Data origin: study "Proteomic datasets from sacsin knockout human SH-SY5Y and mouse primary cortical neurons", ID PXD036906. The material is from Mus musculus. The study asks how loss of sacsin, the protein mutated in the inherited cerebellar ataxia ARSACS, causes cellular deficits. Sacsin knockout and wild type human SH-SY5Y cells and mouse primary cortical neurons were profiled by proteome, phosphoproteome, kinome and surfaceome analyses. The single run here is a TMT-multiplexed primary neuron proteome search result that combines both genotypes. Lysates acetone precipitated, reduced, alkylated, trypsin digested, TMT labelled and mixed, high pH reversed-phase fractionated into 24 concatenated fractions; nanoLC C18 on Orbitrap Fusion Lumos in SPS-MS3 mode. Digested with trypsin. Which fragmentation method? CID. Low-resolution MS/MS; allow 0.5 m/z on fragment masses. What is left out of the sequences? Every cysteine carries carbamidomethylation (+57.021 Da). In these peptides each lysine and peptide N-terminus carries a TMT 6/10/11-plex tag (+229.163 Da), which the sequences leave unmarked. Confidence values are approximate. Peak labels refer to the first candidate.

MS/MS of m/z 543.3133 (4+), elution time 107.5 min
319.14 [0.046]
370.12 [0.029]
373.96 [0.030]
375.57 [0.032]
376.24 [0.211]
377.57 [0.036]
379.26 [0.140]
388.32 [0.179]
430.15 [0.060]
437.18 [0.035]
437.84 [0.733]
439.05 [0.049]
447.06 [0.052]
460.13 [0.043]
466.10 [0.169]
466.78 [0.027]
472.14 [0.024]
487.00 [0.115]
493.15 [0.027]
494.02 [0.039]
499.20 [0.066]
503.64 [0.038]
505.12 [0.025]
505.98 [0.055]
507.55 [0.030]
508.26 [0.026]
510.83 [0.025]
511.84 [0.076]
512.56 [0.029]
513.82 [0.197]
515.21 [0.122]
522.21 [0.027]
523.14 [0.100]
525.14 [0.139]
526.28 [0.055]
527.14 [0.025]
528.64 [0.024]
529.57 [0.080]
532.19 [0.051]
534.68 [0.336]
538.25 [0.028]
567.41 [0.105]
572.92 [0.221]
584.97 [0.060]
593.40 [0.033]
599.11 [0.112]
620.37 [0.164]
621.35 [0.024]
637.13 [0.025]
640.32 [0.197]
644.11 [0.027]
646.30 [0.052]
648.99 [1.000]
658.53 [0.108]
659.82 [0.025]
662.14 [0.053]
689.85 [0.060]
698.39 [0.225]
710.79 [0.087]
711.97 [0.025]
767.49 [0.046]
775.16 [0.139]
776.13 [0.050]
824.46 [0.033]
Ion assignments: y_1+ 376.24; y_6++ 513.82; y_8++ 620.37; y_9++ 648.99; y_10++ 698.39; b_4+ 662.14; b_5+ 775.16; b_6++ 437.84; b_7++ 466.10; b_9++ 572.92; b_11++ 710.79; y_2+ or b_8++ 523.14; b_5+ isotope 776.13
Possible sequences:
#1 TPFSLVGNVFELNFK, near certain, 99%
Molecular formula: C98[13C]8H162N20[15N]2O26 | Monoisotopic mass: 2169.2240 Da | Bond coverage: 7 of 14 | Source protein: Dolichyl-diphosphooligosaccharide--protein glycosyltransferase subunit 2 (Rpn2, Q9DBG6) | Organism: Mus musculus | Observed mass: 2169.224 Da